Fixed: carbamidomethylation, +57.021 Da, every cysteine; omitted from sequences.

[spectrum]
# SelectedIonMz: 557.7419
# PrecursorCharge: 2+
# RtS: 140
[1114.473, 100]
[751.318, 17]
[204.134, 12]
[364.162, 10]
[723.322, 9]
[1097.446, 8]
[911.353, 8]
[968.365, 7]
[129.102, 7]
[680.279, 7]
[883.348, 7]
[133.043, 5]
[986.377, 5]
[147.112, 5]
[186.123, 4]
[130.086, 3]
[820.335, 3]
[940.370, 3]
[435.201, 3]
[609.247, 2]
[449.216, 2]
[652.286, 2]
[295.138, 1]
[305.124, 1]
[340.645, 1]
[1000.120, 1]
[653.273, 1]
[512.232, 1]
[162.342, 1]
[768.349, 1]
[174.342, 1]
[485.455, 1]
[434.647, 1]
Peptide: RYECAACGK (0.99)
Modifications: only the fixed ones
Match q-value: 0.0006
Neutral mass: 1113.469 Da
Order not shown by the fragments: R1-E3
Marked peaks: 129.102 (y1-H2O) | 130.086 (y1-NH3) | 133.043 (Imm-C(cam)) | 147.112 (y1) | 186.123 (y2-H2O) | 204.134 (y2) | 305.124 (b4 2+) | 340.645 (b5 2+) | 364.162 (y3) | 435.201 (y4) | 449.216 (b3) | 609.247 (b4) | 652.286 (a5) | 680.279 (b5) | 723.322 (a6) | 751.318 (b6) | 883.348 (a7) | 911.353 (b7) | 940.370 (y8-H2O) | 968.365 (b8) | 1114.473 (parent)

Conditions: Proteins were proteolysed with trypsin. MS instrument: Orbitrap Fusion Lumos.